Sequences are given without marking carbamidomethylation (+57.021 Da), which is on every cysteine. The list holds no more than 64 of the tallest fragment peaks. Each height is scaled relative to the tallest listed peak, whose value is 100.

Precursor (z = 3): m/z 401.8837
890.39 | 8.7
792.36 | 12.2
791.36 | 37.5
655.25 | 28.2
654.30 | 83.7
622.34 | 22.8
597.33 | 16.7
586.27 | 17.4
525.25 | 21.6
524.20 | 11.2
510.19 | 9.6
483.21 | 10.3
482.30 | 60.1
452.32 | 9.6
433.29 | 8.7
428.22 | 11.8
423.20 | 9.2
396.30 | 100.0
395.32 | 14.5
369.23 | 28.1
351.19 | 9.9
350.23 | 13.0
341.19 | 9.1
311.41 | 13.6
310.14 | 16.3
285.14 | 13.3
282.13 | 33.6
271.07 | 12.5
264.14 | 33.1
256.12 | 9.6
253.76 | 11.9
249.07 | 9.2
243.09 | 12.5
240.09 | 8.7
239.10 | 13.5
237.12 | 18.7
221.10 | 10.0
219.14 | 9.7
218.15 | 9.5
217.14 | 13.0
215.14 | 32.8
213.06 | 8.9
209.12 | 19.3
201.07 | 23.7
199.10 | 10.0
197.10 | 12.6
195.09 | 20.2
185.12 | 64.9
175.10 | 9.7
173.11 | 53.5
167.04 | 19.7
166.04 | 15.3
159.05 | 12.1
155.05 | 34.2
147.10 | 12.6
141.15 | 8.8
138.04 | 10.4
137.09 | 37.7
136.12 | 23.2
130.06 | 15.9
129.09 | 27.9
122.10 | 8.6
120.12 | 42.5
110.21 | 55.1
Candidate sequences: {"AEIVHGDLSPR[Label:13C(6)15N(4)]": "very strong, 99%"}
Monoisotopic mass: 1202.6283 Da | Precursor mass error: +0.8 ppm | Intensity explained: 48% | Backbone bonds with an ion: 9 of 10 | Residues whose order the peaks leave open: A1-E2
Identified fragments: 110.21 [immonium H] | 173.11 [a2] | 185.12 [y1] | 201.07 [b2] | 264.14 [y2-H2O] | 282.13 [y2] | 369.23 [y3] | 396.30 [y7^2] | 482.30 [y4] | 483.21 [y4 M+1] | 510.19 [b10^2] | 597.33 [y5] | 654.30 [y6] | 655.25 [y6 M+1] | 791.36 [y7] | 792.36 [y7 M+1] | 890.39 [y8]

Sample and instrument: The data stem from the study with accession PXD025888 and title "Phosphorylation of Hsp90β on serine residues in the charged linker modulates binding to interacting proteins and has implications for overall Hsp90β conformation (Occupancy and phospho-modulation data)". Sample origin: Homo sapiens. Recorded on Orbitrap Fusion. The fragment scans are low resolution (about ±0.5 m/z).